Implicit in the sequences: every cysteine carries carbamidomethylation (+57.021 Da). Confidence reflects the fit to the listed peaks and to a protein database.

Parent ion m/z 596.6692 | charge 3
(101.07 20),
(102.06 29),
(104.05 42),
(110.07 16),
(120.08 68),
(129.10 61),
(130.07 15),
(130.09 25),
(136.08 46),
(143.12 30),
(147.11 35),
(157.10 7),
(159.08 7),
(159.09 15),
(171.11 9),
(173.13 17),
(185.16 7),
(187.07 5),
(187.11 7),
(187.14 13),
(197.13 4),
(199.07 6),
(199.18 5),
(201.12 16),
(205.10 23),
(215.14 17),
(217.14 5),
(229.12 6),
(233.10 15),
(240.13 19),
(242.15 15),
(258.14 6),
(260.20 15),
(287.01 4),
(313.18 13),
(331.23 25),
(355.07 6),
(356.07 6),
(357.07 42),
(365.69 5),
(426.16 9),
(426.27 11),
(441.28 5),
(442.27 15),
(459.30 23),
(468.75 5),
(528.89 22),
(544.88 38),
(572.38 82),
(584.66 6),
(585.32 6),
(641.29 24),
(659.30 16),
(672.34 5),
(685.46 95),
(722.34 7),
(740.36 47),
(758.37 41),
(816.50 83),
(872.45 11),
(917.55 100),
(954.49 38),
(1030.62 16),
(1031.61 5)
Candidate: EKQGSEVLTMLLQALK 99%
Chemical formula: C78H138N20O25S
Theoretical neutral mass: 1786.9863 Da
Precursor error: -0.3 ppm
Matched intensity: 69%
Backbone bonds with an ion: 11 of 15
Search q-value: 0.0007
From protein: Telomere-associated protein RIF1 (RIF1, E1C2U2)
Position in protein: 521-536
Protein's organism: Gallus gallus
Precursor neutral mass: 1786.986 Da
Fragment matches:
101.07 immonium Q
102.06 a1
104.05 immonium M
129.10 y1-H2O
130.09 y1-NH3
147.11 y1
187.14 LT-CO internal
197.13 LT-H2O internal
201.12 EV-CO internal
205.10 TM-CO internal
215.14 LT internal
229.12 EV internal
233.10 TM internal
240.13 b2-H2O
242.15 LQ internal
258.14 b2
260.20 y2
313.18 LQA internal
331.23 y3
426.27 LLQA internal
441.28 y4-H2O
442.27 y4-NH3
459.30 y4
572.38 y5
641.29 b6-H2O
659.30 b6
685.46 y6
740.36 b7-H2O
758.37 b7
816.50 y7
917.55 y8
954.49 b9-H2O
1030.62 y9

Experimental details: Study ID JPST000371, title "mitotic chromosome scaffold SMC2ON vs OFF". The sample originates from Gallus gallus. The proteins had been digested by trypsin. Spectrometer: LTQ Orbitrap Velos.